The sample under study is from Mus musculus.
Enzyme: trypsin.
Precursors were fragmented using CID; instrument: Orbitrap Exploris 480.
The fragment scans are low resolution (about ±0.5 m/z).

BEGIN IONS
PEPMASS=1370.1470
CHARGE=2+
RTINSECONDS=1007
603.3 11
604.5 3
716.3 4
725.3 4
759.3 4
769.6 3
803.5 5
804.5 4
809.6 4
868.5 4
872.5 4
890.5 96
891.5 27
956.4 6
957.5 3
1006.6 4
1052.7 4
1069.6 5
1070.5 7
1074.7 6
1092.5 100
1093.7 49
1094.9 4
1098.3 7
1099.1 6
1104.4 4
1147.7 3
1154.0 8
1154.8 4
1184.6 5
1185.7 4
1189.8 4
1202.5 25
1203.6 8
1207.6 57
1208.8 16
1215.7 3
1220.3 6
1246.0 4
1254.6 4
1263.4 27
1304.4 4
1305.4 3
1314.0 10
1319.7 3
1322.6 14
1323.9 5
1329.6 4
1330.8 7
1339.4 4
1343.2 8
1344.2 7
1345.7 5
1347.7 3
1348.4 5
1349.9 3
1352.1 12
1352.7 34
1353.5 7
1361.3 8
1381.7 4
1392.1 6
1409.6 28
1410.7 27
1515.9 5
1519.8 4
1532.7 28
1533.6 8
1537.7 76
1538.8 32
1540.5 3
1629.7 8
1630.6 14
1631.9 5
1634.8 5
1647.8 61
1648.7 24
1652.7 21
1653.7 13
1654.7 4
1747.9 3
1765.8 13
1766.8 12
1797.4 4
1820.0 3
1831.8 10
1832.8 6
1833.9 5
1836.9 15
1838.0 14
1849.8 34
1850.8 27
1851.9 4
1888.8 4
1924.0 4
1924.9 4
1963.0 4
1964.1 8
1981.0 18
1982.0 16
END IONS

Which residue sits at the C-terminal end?
R = arginine.

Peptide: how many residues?
The peptide has 26 residues.

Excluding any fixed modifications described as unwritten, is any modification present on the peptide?
No, none to report.

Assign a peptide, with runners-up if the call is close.
LTSNQSQGSALDKSDDSDSSLSEVLR
Assignment confidence: 99%

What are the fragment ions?
y_6 716.3
y_7 +S 803.5
y_8 +S 890.5
y_10 +SD 1092.5
y_11 +D 1207.6
y_12 +D 1322.6
y_13 +S 1409.6
y_14 +K 1537.7
y_15 +D 1652.7
y_16 +L 1765.8
y_17 +A 1836.9
y_18 +S 1924.0
y_19 +G 1981.0
y_24^2 1263.4
y_25^2 +T 1314.0
b_7 759.3
b_12 1202.5
b_15 +KSD 1532.7
b_16 +D 1647.8
b_18 +SD 1849.8
y_8-H2O 872.5
y_14-H2O 1519.8
y_16-H2O 1747.9
y_19-H2O 1963.0
b_10-H2O 956.4
b_11-H2O 1069.6
b_11-NH3 1070.5
b_12-H2O 1184.6
b_16-H2O 1629.7
b_18-H2O 1831.8
y_5 or a_6 603.3
y_8 isotope 891.5
y_10 isotope 1093.7
b_12-H2O isotope 1185.7
b_12 isotope 1203.6
y_11 isotope 1208.8
y_13 isotope 1410.7
b_15 isotope 1533.6
y_14 isotope 1538.8
b_16 isotope 1648.7
y_15 isotope 1653.7
y_16 isotope 1766.8
y_17 isotope 1838.0
b_18 isotope 1850.8
y_18 isotope 1924.9
y_19 isotope 1982.0